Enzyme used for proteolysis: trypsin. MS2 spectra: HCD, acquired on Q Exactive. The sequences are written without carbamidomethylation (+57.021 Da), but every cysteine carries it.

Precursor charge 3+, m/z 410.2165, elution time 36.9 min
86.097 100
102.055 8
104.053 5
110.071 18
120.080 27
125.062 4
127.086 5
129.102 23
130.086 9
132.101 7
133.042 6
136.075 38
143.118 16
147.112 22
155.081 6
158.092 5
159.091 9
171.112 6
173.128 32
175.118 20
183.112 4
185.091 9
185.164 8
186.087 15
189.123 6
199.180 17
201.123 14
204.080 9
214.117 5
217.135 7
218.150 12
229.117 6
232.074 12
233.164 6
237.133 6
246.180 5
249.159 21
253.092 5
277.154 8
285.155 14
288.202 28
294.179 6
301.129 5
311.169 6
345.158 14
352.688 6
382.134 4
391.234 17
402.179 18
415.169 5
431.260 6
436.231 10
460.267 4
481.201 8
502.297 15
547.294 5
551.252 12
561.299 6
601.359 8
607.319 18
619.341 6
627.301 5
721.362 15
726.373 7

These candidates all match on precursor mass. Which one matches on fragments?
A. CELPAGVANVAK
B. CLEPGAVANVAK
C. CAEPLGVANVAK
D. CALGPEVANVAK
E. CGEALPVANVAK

Candidate D: CALGPEVANVAK. Looking at matched b and y ions, we get 5 for A, 5 for B, 6 for C, 8 for D and 5 for E.

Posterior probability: 0.99
Annotated peaks:
y1: 147.112
y2: 218.150
y4: 431.260
y5: 502.297
y6: 601.359
b2: 232.074
b3: 345.158
b4: 402.179
y1-H2O: 129.102
y1-NH3: 130.086
y2-NH3: 201.123
a1: 133.042
a2: 204.080
internal VAN: 285.155
imm(L/I): 86.097
imm(E): 102.055